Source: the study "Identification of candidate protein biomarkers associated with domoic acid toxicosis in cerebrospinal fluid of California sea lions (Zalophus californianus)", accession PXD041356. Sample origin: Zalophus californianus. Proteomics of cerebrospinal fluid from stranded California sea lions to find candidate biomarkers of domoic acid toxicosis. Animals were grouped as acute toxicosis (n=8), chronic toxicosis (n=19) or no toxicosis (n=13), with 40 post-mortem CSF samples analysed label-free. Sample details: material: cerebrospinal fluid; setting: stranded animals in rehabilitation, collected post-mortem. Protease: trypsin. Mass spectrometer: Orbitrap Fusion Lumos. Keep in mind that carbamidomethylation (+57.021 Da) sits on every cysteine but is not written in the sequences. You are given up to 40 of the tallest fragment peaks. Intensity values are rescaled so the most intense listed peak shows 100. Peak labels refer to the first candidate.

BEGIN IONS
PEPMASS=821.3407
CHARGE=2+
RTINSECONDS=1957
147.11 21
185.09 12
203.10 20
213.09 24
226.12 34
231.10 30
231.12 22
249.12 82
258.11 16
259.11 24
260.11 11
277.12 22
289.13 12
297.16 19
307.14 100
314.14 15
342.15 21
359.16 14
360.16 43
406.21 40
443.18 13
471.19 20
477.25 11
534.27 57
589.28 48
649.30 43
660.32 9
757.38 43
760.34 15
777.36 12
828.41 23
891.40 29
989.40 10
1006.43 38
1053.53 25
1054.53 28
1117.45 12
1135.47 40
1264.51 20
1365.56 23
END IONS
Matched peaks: y1 at 147.11; y2 at 307.14; y3 at 406.21; y4 at 477.25; y5 at 534.27; y6 at 649.30; y7 at 777.36; y8 at 891.40; y9 at 1006.43; y10 at 1135.47; y11 at 1264.51; y12 at 1365.56; b2 at 277.12; y2-H2O at 289.13; y7-NH3 at 760.34; y9-NH3 at 989.40; y10-H2O at 1117.45; b2-H2O at 259.11; b3-H2O at 360.16; a2 at 249.12; internal TE-CO at 203.10; internal TE-H2O at 213.09; internal TE at 231.10; internal VC at 260.11
Match: EFTEEDNQDGAVCK, probability 99%
Chemical formula: C66H100N18O29S
Monoisotopic mass: 1640.6624 Da
Intensity explained: 67%
Bond coverage: 12 of 13
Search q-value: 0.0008
Protein match: Clusterin (CLU, A0A6J2DAG9)
Position in protein: 268-281
Species: Zalophus californianus
Precursor neutral mass: 1640.667 Da